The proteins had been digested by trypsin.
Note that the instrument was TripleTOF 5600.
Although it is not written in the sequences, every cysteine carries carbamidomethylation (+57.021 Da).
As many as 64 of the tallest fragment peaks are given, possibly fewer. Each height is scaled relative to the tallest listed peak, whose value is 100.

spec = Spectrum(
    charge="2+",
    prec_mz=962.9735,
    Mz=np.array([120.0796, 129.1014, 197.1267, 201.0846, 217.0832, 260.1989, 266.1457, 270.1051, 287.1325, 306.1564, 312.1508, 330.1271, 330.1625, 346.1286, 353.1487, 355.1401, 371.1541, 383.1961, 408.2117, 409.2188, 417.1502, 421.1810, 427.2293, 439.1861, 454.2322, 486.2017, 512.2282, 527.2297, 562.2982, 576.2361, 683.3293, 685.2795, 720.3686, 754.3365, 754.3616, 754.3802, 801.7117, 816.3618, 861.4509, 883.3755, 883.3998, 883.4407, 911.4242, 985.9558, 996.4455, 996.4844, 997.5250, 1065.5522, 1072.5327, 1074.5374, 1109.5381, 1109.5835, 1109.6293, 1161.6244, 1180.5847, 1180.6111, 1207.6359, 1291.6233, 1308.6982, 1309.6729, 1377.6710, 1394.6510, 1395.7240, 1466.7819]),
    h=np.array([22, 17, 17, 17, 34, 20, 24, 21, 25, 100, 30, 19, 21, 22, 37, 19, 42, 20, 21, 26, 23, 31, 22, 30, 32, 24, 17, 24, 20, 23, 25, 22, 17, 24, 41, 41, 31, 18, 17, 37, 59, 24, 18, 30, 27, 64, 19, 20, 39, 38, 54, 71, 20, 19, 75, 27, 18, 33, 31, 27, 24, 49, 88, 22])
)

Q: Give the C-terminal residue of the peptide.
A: R, arginine.

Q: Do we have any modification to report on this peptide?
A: Nope.

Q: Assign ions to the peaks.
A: 306.1564 is y2, 312.1508 is b3-H2O, 330.1625 is b3, 421.1810 is y3, 512.2282 is b5-H2O, 683.3293 is y5, 754.3616 is y6, 816.3618 is b8, 883.3998 is y7, 996.4844 is y8, 1109.5835 is y9, 1180.6111 is y10, 1291.6233 is y11-NH3, 1377.6710 is y12-H2O

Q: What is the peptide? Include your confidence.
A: LSEEASQALIEAYVDMR
Match confidence: very high, 99%

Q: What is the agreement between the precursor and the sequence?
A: That is an error of +4.0 ppm, since the calculated m/z is 962.9697.

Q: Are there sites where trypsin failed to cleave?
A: No missed cleavages.

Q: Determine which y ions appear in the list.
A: y2, y3, y5, y6, y7, y8, y9 and y10.

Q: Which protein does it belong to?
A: DNA replication licensing factor MCM4 (MCM4, P33991), residues 702 to 718.